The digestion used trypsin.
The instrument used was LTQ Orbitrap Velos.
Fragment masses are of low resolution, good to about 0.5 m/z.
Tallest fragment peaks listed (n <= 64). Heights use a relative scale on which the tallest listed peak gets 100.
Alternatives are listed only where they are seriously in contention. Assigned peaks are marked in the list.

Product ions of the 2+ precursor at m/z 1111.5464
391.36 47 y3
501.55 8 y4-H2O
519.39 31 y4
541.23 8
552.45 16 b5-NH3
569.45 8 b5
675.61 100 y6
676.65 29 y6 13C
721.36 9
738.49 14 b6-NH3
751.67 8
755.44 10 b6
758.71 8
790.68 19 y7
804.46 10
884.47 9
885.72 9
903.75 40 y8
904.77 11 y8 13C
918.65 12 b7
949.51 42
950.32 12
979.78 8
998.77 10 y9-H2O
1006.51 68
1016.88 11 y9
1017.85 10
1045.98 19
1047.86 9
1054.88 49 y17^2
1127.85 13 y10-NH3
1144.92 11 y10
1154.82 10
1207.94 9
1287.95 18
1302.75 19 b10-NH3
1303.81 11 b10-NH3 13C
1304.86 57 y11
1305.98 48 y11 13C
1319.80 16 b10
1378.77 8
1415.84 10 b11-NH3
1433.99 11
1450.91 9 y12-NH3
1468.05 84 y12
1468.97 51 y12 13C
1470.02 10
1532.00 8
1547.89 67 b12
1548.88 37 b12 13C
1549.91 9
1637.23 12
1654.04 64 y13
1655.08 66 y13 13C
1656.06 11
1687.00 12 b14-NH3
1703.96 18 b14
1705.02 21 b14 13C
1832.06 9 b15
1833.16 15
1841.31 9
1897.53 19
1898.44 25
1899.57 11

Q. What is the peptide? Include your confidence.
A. NPNGWWYC[Carbamidomethyl]QILDGVKPFK
Reliability: confident